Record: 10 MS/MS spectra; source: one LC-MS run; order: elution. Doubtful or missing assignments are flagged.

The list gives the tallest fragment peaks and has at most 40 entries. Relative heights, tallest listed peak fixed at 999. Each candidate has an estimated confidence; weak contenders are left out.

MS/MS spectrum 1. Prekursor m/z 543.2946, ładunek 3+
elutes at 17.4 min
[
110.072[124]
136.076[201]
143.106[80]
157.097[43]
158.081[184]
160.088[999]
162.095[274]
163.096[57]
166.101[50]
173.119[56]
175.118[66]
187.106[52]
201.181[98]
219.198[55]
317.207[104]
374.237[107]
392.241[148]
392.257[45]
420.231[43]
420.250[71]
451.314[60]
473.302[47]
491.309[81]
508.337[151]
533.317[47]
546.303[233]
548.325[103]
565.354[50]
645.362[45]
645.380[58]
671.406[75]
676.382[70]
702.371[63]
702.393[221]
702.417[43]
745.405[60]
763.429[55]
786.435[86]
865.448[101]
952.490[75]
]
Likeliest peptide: [iTRAQ8plex]-SVGQSYGVGQSVR (99%)
Ions assigned:
mz,ion
546.303,y5
702.393,y7
136.076,Imm-Y
392.241,b1
548.325,b3
865.448,y8
491.309,b2
952.490,y9
676.382,b4
175.118,y1
745.405,b5-H2O
763.429,b5
473.302,b2-H2O
645.362,y6

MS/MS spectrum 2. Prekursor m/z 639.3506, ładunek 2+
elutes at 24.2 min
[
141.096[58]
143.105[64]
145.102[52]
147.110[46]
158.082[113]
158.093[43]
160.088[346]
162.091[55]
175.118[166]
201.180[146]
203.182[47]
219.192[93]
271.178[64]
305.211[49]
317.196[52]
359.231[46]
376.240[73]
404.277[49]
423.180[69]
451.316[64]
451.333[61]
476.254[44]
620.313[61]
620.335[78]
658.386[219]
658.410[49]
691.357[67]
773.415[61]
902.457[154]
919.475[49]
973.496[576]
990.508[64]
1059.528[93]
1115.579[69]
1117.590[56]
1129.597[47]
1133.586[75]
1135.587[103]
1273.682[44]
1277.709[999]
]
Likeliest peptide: [iTRAQ8plex]-AEDAVEAIR (99%)
Ions assigned:
mz,ion
658.386,y6
175.118,y1
902.457,y8
691.357,b4
271.178,y2-NH3
990.508,b7
620.313,b3
773.415,y7
305.211,tag ion
919.475,b6
158.093,y1-NH3

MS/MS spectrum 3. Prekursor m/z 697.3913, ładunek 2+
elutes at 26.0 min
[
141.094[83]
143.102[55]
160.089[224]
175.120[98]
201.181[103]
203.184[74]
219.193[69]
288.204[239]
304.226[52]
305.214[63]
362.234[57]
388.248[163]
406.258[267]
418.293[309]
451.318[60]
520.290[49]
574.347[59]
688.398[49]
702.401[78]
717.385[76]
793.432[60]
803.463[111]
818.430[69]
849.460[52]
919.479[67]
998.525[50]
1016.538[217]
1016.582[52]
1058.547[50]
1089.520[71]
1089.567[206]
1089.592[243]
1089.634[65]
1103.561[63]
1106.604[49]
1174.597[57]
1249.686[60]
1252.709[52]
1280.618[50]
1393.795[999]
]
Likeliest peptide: [iTRAQ8plex]-SQSSVLEAIR (65%)
Ions assigned:
mz,ion
1393.795,p
288.204,y2
1089.567,b8-NH3
175.120,y1
305.214,tag ion
793.432,b5
688.398,p-H2O++
1106.604,b8

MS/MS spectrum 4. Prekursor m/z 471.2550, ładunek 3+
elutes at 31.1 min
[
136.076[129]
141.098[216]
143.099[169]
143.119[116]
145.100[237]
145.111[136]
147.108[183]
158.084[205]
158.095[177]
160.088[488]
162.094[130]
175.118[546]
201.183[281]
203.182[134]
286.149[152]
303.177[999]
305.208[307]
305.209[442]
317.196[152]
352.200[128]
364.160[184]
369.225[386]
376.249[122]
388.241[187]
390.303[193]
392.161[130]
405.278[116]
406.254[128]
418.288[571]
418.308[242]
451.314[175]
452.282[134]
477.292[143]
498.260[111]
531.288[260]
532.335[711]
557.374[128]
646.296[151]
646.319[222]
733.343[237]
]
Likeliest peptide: [iTRAQ8plex]-INFSDLDQR (99%)
Ions assigned:
mz,ion
303.177,y2
532.335,b2
418.288,b1
175.118,y1
305.209,tag ion
531.288,y4
733.343,y6
646.319,y5
390.303,a1
158.095,y1-NH3
286.149,y2-NH3

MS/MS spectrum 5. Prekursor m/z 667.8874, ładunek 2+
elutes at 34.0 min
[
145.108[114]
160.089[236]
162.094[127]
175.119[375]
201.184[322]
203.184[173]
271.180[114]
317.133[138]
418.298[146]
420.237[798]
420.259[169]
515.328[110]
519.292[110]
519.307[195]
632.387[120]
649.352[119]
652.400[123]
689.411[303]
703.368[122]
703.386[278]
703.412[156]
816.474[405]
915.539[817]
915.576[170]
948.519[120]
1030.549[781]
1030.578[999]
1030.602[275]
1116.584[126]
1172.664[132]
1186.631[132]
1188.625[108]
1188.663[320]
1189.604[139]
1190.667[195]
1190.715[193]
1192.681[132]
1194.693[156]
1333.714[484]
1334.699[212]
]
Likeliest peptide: [iTRAQ8plex]-DVLGMQVLR (99%)
Ions assigned:
mz,ion
915.539,y8
420.237,b1
1030.549,b7-NH3
816.474,y7
175.119,y1
689.411,b4
703.386,y6
519.307,b2
632.387,b3
948.519,b6
271.180,y2-NH3
515.328,y4

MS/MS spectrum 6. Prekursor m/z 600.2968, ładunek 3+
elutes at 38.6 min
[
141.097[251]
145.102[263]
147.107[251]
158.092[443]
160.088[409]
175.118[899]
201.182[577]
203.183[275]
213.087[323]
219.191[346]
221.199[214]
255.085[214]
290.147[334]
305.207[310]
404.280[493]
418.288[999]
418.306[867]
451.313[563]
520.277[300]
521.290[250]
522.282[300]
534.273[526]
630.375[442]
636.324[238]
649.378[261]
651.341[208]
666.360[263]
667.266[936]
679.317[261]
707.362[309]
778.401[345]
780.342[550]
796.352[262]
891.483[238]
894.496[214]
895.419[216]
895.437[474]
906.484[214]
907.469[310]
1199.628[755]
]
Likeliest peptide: [iTRAQ8plex]-LPDFNQIC[Carbamidomethyl]SNMR (90%)
Ions assigned:
mz,ion
418.288,b1
667.266,y5
175.118,y1
780.342,y6
158.092,y1-NH3
630.375,b3
891.483,b5

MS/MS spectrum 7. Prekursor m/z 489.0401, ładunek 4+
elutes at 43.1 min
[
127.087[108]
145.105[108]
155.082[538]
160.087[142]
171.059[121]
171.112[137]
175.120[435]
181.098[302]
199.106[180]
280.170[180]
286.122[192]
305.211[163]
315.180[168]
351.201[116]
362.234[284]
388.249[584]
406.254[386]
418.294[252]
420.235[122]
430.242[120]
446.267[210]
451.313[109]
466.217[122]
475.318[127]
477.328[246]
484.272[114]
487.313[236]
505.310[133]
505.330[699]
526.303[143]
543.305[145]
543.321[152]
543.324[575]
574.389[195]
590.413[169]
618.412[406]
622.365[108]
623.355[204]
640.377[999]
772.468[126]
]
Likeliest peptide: [iTRAQ8plex]-TVIPGMPTVIPPGLTR (90%)
Ions assigned:
mz,ion
640.377,y6
505.330,b2
543.324,y5
155.082,internal-PG
175.120,y1
618.412,b3
406.254,b1
181.098,internal-PT-H2O
477.328,a2
487.313,b2-H2O
446.267,y4
623.355,y6-NH3
286.122,internal-PGM
199.106,internal-PT
590.413,a3
305.211,tag ion
526.303,y5-NH3
171.112,internal-GL
127.087,internal-PG-CO
622.365,y6-H2O

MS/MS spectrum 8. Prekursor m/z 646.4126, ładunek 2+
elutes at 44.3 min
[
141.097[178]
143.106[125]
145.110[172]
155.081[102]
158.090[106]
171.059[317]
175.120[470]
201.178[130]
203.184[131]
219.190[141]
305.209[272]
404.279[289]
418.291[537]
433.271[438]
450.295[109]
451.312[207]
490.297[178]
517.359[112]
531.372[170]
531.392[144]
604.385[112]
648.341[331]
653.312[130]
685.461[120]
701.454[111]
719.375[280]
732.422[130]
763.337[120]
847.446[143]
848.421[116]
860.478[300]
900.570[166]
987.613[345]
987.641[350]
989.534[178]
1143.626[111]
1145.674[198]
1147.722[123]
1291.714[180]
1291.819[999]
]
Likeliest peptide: [iTRAQ8plex]-STVVSLLLR (70%)
Ions assigned:
mz,ion
1291.819,p
175.120,y1
900.570,y8
158.090,y1-NH3

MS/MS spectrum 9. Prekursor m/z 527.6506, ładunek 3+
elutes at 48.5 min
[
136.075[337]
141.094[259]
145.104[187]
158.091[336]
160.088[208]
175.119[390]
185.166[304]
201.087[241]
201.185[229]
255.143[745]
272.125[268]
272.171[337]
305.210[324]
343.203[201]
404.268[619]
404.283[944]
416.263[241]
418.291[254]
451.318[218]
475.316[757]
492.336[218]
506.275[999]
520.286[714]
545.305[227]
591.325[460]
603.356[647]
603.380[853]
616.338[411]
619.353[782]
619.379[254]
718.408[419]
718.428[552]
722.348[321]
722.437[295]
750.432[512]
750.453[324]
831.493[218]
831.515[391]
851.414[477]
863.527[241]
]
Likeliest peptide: [iTRAQ8plex]-VAQFLVIYAPR (99%)
Ions assigned:
mz,ion
506.275,y4
404.283,b1
603.380,b3
619.353,y5
475.316,b2
255.143,y2-NH3
718.428,y6
831.515,y7
175.119,y1
136.075,Imm-Y
272.171,y2
158.091,y1-NH3
750.453,b4
416.263,y7++
863.527,b5
545.305,y9-NH3++
343.203,y3

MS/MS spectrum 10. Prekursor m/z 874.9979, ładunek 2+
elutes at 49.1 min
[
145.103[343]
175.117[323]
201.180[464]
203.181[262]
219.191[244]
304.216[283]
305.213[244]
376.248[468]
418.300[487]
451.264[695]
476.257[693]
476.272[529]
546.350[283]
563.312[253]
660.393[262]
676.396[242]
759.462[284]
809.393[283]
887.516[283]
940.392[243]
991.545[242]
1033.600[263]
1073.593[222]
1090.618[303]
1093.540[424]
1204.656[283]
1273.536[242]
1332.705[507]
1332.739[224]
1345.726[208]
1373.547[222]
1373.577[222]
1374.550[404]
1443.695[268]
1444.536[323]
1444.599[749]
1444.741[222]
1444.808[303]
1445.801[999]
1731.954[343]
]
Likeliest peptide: [iTRAQ8plex]-GNSIIMLEALERV (90%)
Ions assigned:
mz,ion
476.272,b2
1033.600,b7
563.312,b3
305.213,tag ion
676.396,b4
1073.593,y9
Looks chimeric with: [iTRAQ8plex]-LQNVQIALDYLR, 2+, precursor 875.51. Ions: y1 175.117, y3 451.264, b3 660.393, b4 759.462, y9 1090.618

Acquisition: Biological source: Mus musculus. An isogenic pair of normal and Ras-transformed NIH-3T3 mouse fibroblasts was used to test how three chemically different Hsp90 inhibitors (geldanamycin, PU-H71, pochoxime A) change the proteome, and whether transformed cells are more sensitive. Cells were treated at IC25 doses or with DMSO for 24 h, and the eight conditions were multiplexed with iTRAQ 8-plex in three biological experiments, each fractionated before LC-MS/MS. Recorded for this sample: material: cultured fibroblast cells; time: 24 h treatment; medium: DMEM with 10% fetal bovine serum; mixed in run: normal NIH-3T3 and Ras-transformed NIH-3T3 cells treated with vehicle (DMSO), geldanamycin, PU-H71 or pochoxime A. The proteins were cleaved with trypsin. Measurements were performed with TripleTOF 5600 as the instrument.